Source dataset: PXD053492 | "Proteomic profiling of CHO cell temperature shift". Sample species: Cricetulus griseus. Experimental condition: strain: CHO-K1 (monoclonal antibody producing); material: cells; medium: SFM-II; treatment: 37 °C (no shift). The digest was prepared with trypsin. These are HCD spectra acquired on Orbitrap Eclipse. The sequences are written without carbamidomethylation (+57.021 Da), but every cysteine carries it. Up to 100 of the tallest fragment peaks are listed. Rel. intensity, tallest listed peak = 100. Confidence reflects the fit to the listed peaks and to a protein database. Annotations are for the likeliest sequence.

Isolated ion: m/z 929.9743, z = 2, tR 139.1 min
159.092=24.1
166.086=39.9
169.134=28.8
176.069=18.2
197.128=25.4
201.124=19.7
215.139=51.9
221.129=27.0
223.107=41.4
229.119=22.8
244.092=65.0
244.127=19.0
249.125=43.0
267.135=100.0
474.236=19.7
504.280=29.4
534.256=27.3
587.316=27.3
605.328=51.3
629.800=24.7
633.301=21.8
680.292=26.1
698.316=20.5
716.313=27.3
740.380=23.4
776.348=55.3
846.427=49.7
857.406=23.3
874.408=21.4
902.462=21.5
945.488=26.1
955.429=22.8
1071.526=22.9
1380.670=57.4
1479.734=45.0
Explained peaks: y1 166.09, y2 267.14, b2 244.13, b4 504.28, b5 605.33, b12 1380.67, b13 1479.73, b13(2+) 740.38, y2-H2O 249.13, b5-H2O 587.32
Proposed peptides:
  DKFLTPDFTSLDVLTF	high, 90%
Modified residues: none
Theoretical neutral mass: 1857.9400 Da
Share of listed intensity explained: 37%
Backbone bonds with an ion: 7 of 15
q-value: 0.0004
Termini: one end was not made by the enzyme